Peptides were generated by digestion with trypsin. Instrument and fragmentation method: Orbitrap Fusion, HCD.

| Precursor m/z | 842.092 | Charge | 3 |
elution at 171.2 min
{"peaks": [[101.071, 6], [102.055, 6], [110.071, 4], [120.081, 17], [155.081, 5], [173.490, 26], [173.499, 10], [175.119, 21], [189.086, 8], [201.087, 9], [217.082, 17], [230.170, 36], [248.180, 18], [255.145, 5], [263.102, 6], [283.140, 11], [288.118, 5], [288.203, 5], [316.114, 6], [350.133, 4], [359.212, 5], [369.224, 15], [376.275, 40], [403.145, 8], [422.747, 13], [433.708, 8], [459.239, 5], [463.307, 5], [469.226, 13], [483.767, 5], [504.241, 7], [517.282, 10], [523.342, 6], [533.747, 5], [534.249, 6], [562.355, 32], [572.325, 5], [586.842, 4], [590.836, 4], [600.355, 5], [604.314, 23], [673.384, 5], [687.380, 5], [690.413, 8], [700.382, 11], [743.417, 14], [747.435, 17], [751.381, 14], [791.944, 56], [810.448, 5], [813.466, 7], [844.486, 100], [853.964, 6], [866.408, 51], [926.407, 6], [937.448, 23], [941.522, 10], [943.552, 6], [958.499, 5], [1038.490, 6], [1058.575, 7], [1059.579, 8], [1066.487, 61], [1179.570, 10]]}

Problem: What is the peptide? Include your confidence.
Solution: (tmt)-ESASFDAEISEADVPGQWK(tmt)
ID confidence: very high, 99%

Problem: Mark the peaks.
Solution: {"imm Q": 101.071, "imm E": 102.055, "imm F": 120.081, "int PG": 155.081, "int SE-CO": 189.086, "int AE": 201.087, "int SE": 217.082, "cleaved tag": 230.170, "int FD": 263.102, "int PGQ": 283.140, "int SEA": 288.118, "int DAE": 316.114, "int SFD": 350.133, "b1": 359.212, "y1": 376.275, "int SEAD": 403.145, "y5++": 422.747, "b3": 517.282, "y2": 562.355, "b4": 604.314, "y3-NH3": 673.384, "y3": 690.413, "y4": 747.435, "b5": 751.381, "y5": 844.486, "b6": 866.408, "b7": 937.448, "y6": 943.552, "a8": 1038.490, "y7": 1058.575, "y7 iso1": 1059.579, "b8": 1066.487, "b9": 1179.570}